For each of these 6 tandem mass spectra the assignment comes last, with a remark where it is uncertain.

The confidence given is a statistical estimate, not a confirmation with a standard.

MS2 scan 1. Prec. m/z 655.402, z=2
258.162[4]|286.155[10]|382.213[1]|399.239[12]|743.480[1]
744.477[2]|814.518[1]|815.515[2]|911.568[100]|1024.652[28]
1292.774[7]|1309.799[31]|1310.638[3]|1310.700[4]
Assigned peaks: 743.480 (y5), 814.518 (y6), 911.568 (y7), 1024.652 (y8), 286.155 (b2), 399.239 (b3), 258.162 (a2), 1309.799 (prec)
Shortlist:
  WVIPALK[hydroxyisobutyryl]QIR | 0.35

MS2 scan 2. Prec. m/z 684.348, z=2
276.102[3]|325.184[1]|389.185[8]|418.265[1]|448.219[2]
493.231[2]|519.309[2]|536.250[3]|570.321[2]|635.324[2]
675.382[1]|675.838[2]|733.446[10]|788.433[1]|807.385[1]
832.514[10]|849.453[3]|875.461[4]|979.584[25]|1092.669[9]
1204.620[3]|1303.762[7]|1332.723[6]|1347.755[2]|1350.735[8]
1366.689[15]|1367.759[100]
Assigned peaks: 448.219 (y3), 788.433 (y6), 875.461 (y7), 1204.620 (y9), 493.231 (b3), 807.385 (b6), 675.838 (prec-17^2+)
Shortlist:
  YDK[hydroxyisobutyryl]SNILWDK | 0.40

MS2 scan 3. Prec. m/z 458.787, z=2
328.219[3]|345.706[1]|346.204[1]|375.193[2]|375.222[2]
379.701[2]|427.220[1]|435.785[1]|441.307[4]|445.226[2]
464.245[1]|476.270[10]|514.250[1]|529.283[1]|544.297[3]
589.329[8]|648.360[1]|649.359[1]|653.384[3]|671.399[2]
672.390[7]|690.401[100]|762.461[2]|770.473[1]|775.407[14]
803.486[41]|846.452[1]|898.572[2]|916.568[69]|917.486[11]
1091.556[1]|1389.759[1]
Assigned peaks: 375.222 (y3), 476.270 (y4), 690.401 (y5), 345.706 (y5^2+), 803.486 (y6), 441.307 (b3), 671.399 (b5), 770.473 (b6), 672.390 (y5-18), 653.384 (b5-18), 916.568 (prec), 427.220 (int K[hydroxyisobutyryl]TE-18), 445.226 (int K[hydroxyisobutyryl]TE), 544.297 (int K[hydroxyisobutyryl]TEV)
Shortlist:
  IIK[hydroxyisobutyryl]TEVK | 0.90
Calculated mass: 915.5641 Da; Bond coverage: 6 of 6; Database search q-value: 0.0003

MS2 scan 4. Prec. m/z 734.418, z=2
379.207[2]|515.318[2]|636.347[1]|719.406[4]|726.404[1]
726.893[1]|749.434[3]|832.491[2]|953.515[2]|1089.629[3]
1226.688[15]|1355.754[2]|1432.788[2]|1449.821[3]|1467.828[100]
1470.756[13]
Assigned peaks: 515.318 (y4), 719.406 (y6), 832.491 (y7), 1089.629 (y10), 1226.688 (y11), 379.207 (b3), 636.347 (b6), 749.434 (b7), 953.515 (b9), 1467.828 (prec)
Shortlist:
  LQHGSILGFPK[Lactyl]AK | 0.35

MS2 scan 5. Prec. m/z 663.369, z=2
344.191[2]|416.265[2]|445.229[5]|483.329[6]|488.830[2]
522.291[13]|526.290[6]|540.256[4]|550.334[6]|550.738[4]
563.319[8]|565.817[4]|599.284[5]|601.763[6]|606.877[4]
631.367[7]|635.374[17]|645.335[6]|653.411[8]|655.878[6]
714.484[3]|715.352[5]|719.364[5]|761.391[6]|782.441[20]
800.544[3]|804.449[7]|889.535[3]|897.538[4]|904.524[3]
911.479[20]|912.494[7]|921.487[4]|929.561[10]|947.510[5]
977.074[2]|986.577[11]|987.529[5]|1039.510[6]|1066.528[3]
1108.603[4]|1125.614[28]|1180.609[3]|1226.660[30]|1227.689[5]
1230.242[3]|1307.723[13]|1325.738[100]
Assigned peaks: 522.291 (y4), 635.374 (y5), 782.441 (y6), 911.479 (y7), 1125.614 (y8), 563.319 (y8^2+), 1226.660 (y9), 804.449 (b6), 1066.528 (b8), 1108.603 (y8-17), 526.290 (b4-18), 1325.738 (prec), 445.229 (int TK[hydroxyisobutyryl]E)
Shortlist:
  VTK[hydroxyisobutyryl]EFIDFLK | 0.90
Calculated mass: 1324.7279 Da; Bond coverage: 7 of 9; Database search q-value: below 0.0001

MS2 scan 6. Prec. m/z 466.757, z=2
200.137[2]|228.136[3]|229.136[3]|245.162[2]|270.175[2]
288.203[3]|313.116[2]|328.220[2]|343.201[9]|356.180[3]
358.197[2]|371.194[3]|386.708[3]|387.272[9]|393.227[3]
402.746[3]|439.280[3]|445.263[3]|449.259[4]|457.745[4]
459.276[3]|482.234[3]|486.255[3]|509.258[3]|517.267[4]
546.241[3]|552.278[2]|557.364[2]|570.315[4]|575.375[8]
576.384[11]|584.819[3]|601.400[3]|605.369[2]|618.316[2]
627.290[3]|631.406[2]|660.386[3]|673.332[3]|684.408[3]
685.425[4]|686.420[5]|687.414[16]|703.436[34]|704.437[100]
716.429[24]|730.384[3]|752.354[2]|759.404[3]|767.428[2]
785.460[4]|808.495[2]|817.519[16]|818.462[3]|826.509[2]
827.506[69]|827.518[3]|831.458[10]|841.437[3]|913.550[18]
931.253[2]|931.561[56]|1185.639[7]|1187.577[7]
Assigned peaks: 288.203 (y2), 387.272 (y3), 601.400 (y4), 716.429 (y5), 831.458 (y6), 546.241 (b4)
Shortlist:
  TDDK[hydroxyisobutyryl]VIR | 0.40

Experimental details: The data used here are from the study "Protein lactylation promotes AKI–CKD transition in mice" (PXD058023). The sample was prepared from Mus musculus. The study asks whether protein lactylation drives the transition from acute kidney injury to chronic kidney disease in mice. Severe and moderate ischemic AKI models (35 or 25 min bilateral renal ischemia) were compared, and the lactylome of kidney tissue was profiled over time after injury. Digestion enzyme: trypsin. Data were collected on timsTOF Pro. These are deconvoluted peaks, so an ion of higher charge, the precursor included, can appear at its 1+ m/z.